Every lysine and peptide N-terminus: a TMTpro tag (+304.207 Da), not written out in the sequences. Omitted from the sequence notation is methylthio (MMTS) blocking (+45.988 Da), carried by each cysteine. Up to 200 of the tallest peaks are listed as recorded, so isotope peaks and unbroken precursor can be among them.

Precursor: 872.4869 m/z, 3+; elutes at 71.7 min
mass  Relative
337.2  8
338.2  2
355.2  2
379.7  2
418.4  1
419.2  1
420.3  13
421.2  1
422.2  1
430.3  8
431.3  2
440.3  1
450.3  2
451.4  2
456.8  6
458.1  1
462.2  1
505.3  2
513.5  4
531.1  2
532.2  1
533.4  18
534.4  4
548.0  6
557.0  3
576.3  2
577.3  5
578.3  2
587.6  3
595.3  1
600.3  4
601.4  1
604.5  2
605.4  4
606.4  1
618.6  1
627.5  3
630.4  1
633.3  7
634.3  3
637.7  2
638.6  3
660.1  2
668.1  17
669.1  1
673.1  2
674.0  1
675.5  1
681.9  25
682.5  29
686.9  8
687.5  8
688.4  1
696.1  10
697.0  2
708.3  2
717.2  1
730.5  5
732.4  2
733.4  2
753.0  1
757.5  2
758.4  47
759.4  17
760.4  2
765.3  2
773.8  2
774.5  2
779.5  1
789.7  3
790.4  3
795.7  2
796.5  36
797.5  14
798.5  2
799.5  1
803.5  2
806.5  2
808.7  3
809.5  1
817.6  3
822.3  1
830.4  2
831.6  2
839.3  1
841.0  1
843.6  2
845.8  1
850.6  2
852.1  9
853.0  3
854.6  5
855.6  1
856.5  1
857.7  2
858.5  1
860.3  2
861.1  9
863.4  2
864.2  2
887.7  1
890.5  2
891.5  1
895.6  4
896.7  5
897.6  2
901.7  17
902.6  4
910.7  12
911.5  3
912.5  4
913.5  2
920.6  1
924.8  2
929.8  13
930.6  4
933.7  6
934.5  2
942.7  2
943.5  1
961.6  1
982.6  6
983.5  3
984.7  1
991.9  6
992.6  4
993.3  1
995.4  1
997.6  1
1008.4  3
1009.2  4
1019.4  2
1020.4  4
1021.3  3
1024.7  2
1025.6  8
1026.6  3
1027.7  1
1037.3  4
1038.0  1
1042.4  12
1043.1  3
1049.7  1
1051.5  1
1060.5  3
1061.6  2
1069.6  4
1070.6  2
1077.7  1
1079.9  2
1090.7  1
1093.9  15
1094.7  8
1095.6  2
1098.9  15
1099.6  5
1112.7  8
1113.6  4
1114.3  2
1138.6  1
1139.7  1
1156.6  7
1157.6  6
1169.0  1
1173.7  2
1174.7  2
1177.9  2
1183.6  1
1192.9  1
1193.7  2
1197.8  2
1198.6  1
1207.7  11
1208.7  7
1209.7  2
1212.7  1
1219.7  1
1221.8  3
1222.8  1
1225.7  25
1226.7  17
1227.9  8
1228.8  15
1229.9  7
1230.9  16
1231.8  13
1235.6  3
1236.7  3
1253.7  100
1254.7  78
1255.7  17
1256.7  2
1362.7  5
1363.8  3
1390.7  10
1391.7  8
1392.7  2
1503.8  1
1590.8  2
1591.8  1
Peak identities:
y4: 430.3
y6 +GL: 600.3
y8 +PV: 796.5
y9 +V: 895.6
y10 +S: 982.6
y11 +S: 1069.6
y12 +S: 1156.6
y13 +P: 1253.7
y13++: 627.5
y14 +H: 1390.7
y14++: 696.1
y16 +SL: 1590.8
y19++ +PGL: 929.8
y21++ +PQ: 1042.4
y22++ +I: 1098.9
b1 +D: 420.3
b2 +I: 533.4
b4 +PQ: 758.4
b6 +PG: 912.5
b7 +L: 1025.6
b8 +S: 1112.7
b9 +L: 1225.7
b10 +H: 1362.7
b10++: 681.9
b13++ +PSS: 817.6
b14++ +S: 861.1
b15++ +V: 910.7
b19++: 1093.9
y14-H2O++: 686.9
b8-H2O: 1094.7
b9-H2O: 1207.7
b14-H2O++: 852.1
b15-H2O++: 901.7
a2: 505.3
b1 iso1: 421.2
y4 iso1: 431.3
b2 iso1: 534.4
y6 iso1: 601.4
b4 iso1: 759.4
y8 iso1: 797.5
b6 iso1: 913.5
y10 iso1: 983.5
b7 iso1: 1026.6
y11 iso1: 1070.6
b8-H2O iso1: 1095.6
b8 iso1: 1113.6
y12 iso1: 1157.6
b9 iso1: 1226.7
y13 iso1: 1254.7
b10 iso1: 1363.8
y14 iso1: 1391.7
y16 iso1: 1591.8
Proposed peptides:
- DIPQPGLSLHPSSSVPVGLPTGR	near certain
PTMs: only the fixed ones; Formula: C110[13C]7H192N30[15N]2O35; Share of listed intensity explained: 60%; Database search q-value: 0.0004; Protein: Rho guanine nucleotide exchange factor 28 (ARHGEF28, Q8N1W1); Protein positions: 723-745; Species: Homo sapiens; Measured neutral mass: 2614.439 Da

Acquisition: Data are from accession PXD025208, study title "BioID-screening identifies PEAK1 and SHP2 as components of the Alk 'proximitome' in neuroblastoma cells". Sample from Homo sapiens. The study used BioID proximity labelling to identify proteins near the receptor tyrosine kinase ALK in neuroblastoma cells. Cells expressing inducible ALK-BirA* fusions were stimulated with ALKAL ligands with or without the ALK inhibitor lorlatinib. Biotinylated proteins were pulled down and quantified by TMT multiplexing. The sample: strain: neuroblastoma cell line expressing inducible ALK-BirA*; material: cells; extract: streptavidin pull-down of biotinylated proteins. Proteins were digested with trypsin. Which instrument and fragmentation? Orbitrap Fusion Lumos and CID. Fragment masses are of low resolution, good to about 0.5 m/z.